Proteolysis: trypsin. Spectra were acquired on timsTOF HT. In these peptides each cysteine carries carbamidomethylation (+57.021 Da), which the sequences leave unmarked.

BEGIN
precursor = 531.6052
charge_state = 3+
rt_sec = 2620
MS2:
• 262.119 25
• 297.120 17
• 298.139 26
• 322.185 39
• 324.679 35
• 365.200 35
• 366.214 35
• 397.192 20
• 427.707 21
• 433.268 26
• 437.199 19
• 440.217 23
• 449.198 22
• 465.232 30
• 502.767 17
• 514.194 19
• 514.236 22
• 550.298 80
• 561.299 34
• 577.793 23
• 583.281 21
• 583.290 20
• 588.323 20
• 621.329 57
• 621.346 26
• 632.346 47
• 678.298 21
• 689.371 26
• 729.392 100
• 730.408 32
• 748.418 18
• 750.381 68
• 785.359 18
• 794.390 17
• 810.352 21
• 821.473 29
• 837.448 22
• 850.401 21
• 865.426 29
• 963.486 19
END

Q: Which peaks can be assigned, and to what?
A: y4 561.299 | y5 632.346 | y6 729.392 | y6(2+) 365.200 | b3 322.185 | b5 550.298 | b6 621.329 | b7 750.381 | internal-PAE 298.139 | internal-PAEVW 583.290

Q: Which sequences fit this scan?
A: ALHLDAENPAEVWK
Certainty: 99%
Other candidates: none

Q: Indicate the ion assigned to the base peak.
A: m/z 729.392 = y6; the last 6 residues (PAEVWK), charge 1+.

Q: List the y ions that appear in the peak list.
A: y4, y5 and y6.

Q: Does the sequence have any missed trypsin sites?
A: Zero.